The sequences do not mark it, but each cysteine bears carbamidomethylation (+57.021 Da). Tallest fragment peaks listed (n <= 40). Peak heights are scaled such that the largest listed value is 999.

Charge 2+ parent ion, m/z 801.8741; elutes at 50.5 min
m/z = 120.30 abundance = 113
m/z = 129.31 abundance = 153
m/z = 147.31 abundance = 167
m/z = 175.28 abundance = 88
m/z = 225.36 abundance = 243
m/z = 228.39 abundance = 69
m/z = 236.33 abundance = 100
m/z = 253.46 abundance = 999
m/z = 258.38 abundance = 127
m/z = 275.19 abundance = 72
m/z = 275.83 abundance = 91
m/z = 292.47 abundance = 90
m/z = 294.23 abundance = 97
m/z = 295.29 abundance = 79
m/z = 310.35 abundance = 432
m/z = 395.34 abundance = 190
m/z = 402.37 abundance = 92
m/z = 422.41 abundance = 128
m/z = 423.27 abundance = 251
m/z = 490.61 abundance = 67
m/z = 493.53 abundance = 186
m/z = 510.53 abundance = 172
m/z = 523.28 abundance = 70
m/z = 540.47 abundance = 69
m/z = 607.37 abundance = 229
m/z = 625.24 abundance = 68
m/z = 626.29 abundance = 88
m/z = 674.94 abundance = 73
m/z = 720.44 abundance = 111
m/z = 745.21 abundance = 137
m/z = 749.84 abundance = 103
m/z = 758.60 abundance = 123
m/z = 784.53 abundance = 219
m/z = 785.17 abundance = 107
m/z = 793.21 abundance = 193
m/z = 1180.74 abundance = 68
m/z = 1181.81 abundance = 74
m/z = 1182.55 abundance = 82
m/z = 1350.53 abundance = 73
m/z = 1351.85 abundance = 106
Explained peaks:
147.31  y1
275.19  y2
422.41  y3
493.53  y4
720.44  y6
1180.74  y10
253.46  b2
310.35  b3
423.27  b4
510.53  b5
625.24  b6
1181.81  b11
129.31  y1-18
258.38  y2-17
292.47  b3-18
225.36  a2
395.34  a4
607.37  y5 or b6-18
793.21  p-18^2
120.30  imm. F
Assignment: DHGLSDEELNAFQK
How sure: confident, 99%
Other candidates: none in contention
Theoretical neutral mass: 1601.7322 Da | Error: +0.9 ppm | Matched intensity: 68% | Cleavages seen: 10 of 13 | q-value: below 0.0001 | From protein: Mitochondrial Rho GTPase 2 (Rhot2, Q8JZN7) | Protein's organism: Mus musculus | Precursor neutral mass: 1601.734 Da | Order not fixed by the main ion series: D1-H2, L9-N10

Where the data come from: In terms of species, the sample is from Mus musculus. The sample: material: retina; genotype: RhoP23H/WT heterozygous; health: retinitis pigmentosa model (autosomal dominant). Digestion enzyme: trypsin. Fragmentation by HCD; spectra measured on Orbitrap Fusion Lumos. Fragments were measured at unit resolution, so match them within 0.5 m/z.